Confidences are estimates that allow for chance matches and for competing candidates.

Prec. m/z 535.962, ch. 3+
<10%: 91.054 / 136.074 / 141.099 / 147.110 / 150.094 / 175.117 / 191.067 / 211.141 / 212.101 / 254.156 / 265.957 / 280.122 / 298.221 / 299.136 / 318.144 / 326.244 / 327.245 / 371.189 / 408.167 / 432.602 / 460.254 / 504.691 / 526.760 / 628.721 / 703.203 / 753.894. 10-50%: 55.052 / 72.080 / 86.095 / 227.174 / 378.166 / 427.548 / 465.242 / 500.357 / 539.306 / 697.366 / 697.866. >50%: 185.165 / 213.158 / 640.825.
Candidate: VILPNSENTVGGHLR [75%]
Peak annotations:
m/z 72.080: imm V
m/z 86.095: imm L/I
m/z 175.117: y1
m/z 185.165: a2
m/z 213.158: b2
m/z 227.174: int. IL
m/z 299.136: int. PNS
m/z 326.244: b3
m/z 427.548: y12^3
m/z 465.242: y13^3
m/z 526.760: y10-NH3^2
m/z 539.306: y5
m/z 640.825: y12^2
m/z 697.366: y13^2
m/z 697.866: y13^2 iso1
m/z 753.894: y14^2

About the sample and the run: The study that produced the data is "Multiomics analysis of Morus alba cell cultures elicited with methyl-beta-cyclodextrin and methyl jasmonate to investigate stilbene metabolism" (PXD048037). This sample is of Morus alba origin. Conditions of this sample: material: suspension culture cells; extract: total protein, phenol extraction, tryptic digest; time: 72 h. Enzyme used for proteolysis: trypsin. Mass spectrometer: 6550 iFunnel Q-TOF LC/MS. Fragmentation method: CID.